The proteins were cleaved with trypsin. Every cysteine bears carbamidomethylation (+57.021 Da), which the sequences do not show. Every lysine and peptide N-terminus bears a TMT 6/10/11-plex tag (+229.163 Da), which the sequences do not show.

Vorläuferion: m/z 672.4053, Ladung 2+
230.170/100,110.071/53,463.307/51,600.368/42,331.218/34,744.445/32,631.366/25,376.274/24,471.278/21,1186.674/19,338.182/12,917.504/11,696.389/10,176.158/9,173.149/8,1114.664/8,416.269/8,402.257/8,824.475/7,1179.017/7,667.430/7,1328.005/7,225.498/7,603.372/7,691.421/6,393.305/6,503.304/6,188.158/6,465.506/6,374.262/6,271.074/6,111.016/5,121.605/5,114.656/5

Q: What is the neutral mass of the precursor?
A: By the relation M = (m/z − 1.00728) × 2, M is 1342.796 Da.

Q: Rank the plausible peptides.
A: TATQLHSK
Est. probability: 99%

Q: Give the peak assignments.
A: immonium H at 110.071; cleaved tag at 230.170; b1 at 331.218; int(LHS) at 338.182; a2 at 374.262; y1 at 376.274; b2 at 402.257; y2 at 463.307; b3 at 503.304; y3 at 600.368; b4 at 631.366; b5 at 744.445; y5-NH3 at 824.475

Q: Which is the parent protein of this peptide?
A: Cyclin-dependent kinase 13 (CDK13, Q14004), residues 670 to 677.

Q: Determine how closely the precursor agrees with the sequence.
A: The deviation from the calculated m/z of 672.4060 is -1.0 ppm.

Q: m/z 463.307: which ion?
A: The annotation at m/z 463.307 is y2, which stands for the last 2 residues (SK), charge 1+.